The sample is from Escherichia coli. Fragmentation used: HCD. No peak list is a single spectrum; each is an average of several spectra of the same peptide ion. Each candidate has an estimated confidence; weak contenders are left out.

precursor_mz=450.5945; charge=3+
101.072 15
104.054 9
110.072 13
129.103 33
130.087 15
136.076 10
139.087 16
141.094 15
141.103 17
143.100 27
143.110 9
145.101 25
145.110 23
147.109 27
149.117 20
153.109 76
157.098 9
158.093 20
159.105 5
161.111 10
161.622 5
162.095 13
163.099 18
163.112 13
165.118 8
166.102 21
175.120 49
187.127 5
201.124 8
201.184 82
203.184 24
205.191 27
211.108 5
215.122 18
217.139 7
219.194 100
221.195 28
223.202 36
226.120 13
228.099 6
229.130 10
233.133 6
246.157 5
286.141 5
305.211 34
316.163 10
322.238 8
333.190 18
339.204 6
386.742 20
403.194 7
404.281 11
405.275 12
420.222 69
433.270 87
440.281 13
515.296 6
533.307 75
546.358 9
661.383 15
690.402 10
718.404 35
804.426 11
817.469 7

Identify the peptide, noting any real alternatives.
(itraq8)-QLDGVLSSAR
Chance of being right: 99%

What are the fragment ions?
mz,ion
101.072,immonium Q
158.093,y1-NH3
175.120,y1
229.130,y2-NH3
246.157,y2
286.141,int LDG
305.211,cleaved tag
316.163,y3-NH3
333.190,y3
403.194,y4-NH3
405.275,a1
420.222,y4
433.270,b1
515.296,y5-H2O
533.307,y5
546.358,b2
661.383,b3
690.402,a4
718.404,b4
804.426,y8
817.469,b5

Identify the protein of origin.
L-lactate dehydrogenase (lldD, P33232), residues 279 to 288.

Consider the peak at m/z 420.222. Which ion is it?
m/z 420.222: y4, the last 4 residues (SSAR), charge 1+.

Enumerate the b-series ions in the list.
b1, b2, b3, b4 and b5.

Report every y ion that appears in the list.
y1, y2, y3, y4, y5 and y8.